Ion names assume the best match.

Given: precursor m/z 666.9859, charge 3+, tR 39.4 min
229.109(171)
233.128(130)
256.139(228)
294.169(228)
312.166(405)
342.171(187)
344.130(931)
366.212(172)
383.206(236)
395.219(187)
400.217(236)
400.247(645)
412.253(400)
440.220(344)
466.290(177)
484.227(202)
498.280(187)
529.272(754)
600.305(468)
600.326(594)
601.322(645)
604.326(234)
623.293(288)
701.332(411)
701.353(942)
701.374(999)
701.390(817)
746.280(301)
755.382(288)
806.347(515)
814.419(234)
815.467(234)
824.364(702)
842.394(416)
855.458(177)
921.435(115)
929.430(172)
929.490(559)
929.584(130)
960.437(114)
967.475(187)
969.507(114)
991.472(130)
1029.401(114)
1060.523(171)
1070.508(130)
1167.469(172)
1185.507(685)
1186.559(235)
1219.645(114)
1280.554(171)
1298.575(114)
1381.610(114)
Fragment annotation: y3 (400.217) | y4 (529.272) | y5 (600.305) | y6 (701.353) | y7 (814.419) | y8 (929.490) | y9 (1060.523) | b4 (440.220) | b10 (842.394) | b12 (1070.508) | b13 (1185.507) | b14 (1298.575) | y3-17 (383.206) | y4-18^2 (256.139) | y6-18^2 (342.171) | b7-18 (623.293) | b10-18 (824.364) | b11-18 (921.435) | b13-18 (1167.469) | b14-18 (1280.554) | b15-18 (1381.610) | internal PMD (344.130)
Likeliest peptide: VGPWGGSGGSPMDITAEPQR 90%
Modifications: none; Monoisotopic mass: 1997.9265 Da; Precursor error: +4.7 ppm; Backbone bonds with an ion: 9 of 19

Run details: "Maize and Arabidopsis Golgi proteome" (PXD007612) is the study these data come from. Species in the dataset: Arabidopsis thaliana and Zea mays. The digest was prepared with trypsin. Data were collected on TripleTOF 5600.